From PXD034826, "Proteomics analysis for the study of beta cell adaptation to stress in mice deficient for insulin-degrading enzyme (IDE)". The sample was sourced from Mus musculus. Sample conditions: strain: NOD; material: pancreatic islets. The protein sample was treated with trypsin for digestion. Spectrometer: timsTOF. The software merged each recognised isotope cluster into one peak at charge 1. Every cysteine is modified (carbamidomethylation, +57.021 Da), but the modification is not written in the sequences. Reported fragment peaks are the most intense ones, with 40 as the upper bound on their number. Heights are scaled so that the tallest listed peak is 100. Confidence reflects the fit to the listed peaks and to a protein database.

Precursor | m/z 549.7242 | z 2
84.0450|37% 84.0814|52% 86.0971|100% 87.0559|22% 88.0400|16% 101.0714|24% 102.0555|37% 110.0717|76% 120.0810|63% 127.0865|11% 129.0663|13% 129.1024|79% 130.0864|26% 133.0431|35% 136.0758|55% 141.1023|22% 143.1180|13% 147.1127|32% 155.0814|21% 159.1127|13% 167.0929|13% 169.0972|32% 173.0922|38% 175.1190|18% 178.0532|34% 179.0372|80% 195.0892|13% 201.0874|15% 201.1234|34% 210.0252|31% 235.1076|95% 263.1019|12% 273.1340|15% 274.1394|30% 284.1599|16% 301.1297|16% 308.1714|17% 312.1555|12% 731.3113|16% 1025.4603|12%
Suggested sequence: AECDAFEEK (confidence 45%)
Peak labels: 147.1127 is y1, 312.1555 is y5++, 201.0874 is b2, 129.1024 is y1-H2O, 130.0864 is y1-NH3, 173.0922 is a2, 84.0450 is Imm-E-H2O, 84.0814 is Imm-K-NH3, 88.0400 is Imm-D, 102.0555 is Imm-E, 120.0810 is Imm-F, 133.0431 is Imm-C(cam)